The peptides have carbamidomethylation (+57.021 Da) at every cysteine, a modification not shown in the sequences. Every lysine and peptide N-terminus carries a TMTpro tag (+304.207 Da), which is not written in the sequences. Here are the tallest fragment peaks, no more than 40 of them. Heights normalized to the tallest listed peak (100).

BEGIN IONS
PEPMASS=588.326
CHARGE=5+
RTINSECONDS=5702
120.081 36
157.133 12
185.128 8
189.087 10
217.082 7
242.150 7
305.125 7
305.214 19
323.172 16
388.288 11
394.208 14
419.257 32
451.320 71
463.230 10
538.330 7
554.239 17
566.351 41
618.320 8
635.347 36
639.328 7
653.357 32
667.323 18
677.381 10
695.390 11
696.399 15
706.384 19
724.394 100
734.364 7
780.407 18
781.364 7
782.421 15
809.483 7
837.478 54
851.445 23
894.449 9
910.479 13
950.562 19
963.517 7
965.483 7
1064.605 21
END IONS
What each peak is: 451.320: y1, 566.351: y2, 695.390: y3, 782.421: y4, 910.479: y6, 419.257: b1, 653.357: b3, 724.394: b4, 837.478: b5, 950.562: b6, 1064.605: b7, 677.381: y3-H2O, 635.347: b3-H2O, 706.384: b4-H2O, 538.330: a2, 696.399: a4, 809.483: a5, 157.133: internal-AI-CO, 185.128: internal-AI, 189.087: internal-SE-CO, 217.082: internal-SE, 242.150: internal-AIG, 323.172: internal-PPQ, 394.208: internal-PPQA, 554.239: internal-PPQAC, 667.323: internal-PPQACI, 120.081: imm. F, 305.214: whole tag
Suggested sequence: NFSAIINPPQACILAIGASEDK
Assignment confidence: 99%
PTMs: only the fixed ones
Elemental formula: C118[13C]14H215N29[15N]4O39S
Explained intensity: 85%
Bonds covered: 11 of 21
Protein: Dihydrolipoyllysine-residue acetyltransferase component of pyruvate dehydrogenase complex, mitochondrial (Dlat, P08461)
Protein positions: 560-581
Organism: Rattus norvegicus

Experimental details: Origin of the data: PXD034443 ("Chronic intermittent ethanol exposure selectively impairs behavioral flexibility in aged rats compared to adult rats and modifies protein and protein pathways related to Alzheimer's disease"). Sampled organism(s): Rattus norvegicus. Experimental condition: material: hippocampus; time: aged (70 weeks old at start); tmt mix: ethanol gavage and water gavage rats; fraction: 12. Digestion of the proteins employed trypsin. Instrument | Q Exactive HF.